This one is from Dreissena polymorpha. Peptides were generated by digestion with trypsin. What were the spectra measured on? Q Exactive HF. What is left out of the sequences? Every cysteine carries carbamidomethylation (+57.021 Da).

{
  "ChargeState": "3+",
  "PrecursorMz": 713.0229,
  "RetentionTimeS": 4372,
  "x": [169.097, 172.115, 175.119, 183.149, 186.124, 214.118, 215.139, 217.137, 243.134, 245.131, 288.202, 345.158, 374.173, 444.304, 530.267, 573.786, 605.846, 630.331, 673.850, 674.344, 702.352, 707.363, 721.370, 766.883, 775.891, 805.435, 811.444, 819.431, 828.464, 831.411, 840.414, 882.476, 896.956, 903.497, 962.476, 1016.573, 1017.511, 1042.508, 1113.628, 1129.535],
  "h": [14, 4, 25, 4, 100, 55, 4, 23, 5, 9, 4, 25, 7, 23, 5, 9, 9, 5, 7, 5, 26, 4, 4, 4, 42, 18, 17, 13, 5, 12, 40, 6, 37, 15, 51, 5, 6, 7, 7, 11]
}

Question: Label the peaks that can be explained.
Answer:
mz,ion
175.12,y1
444.30,y3
828.46,y7
530.27,y9 2+
573.79,y10 2+
630.33,y11 2+
673.85,y12 2+
702.35,y13 2+
775.89,y14 2+
840.41,y15 2+
896.96,y16 2+
962.48,y17 2+
214.12,b2
345.16,b3
811.44,y7-NH3
882.48,y8-NH3
1042.51,y9-NH3
1129.54,y10-NH3
766.88,y14-H2O 2+
831.41,y15-H2O 2+
186.12,a2
169.10,internal AP
215.14,internal IE-CO
217.14,internal MI-CO
243.13,internal IE
245.13,internal MI
374.17,internal MIE

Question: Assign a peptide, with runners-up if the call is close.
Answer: NVMIEFGSLSCAPTADLRR
Est. probability: 0.99

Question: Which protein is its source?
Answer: Uncharacterized protein (DPMN_121836, A0A9D4GNJ1), residues 237 to 255.

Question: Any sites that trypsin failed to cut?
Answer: 1 (after R18).